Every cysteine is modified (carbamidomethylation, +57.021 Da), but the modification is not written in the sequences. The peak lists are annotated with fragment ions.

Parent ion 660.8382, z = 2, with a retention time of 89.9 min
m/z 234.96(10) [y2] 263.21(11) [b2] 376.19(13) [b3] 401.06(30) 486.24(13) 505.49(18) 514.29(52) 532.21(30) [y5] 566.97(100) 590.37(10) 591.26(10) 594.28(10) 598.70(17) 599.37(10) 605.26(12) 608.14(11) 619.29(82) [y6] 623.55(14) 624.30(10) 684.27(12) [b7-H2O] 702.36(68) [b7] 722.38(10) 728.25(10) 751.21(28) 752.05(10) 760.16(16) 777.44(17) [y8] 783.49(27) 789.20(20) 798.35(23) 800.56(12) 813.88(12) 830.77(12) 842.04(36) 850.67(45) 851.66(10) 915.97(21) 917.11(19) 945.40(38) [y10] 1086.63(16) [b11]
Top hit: VYLPASASPSISE
Confidence: firm
Alternative assignments: none
Share of listed intensity explained: 32%
Bond coverage: 6 of 12
Protein match: Cytochrome b-c1 complex subunit 2, mitochondrial (qcr2, P78761)
Residues: 173-185

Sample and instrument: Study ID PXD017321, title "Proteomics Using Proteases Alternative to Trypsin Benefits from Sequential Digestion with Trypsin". Taxon: Schizosaccharomyces pombe OY26. Sample conditions: strain: oy26; material: whole cell lysate; extract: in-gel digest with GluC. Protease: Glu-C. The instrument was LTQ Orbitrap Elite, and the fragmentation method was CID. Fragment m/z values are accurate only to about 0.5.